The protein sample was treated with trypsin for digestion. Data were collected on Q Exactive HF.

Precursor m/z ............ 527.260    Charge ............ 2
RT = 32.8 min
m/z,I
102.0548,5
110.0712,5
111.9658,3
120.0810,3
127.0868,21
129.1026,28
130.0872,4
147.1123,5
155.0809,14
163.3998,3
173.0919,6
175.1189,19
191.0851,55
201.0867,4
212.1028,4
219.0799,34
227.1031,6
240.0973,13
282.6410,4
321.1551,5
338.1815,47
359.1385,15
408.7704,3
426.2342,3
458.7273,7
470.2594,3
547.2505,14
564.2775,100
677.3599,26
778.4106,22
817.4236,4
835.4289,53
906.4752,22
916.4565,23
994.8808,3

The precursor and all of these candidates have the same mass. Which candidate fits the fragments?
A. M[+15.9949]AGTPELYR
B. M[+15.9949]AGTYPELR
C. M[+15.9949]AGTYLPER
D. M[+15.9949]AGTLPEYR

Which one? D, M[+15.9949]AGTLPEYR. Count the b and y ions that match: 7 for A, 6 for B, 6 for C and 9 for D.

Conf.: 0.90
Assigned peaks: y4 (564.28) | a2 (191.09) | y7 (835.43) | y2 (338.18) | b2 (219.08) | y5 (677.36) | y6 (778.41) | y8 (906.48) | y1 (175.12) | b4-H2O (359.14) | y4-NH3 (547.25) | b2-CH4SO (155.08) | PE internal (227.10) | y2-NH3 (321.16) | E immonium (102.05) | y4(2+) (282.64) | y7-H2O (817.42) | b3-CH4SO (212.10) | b5-CH4SO (426.23)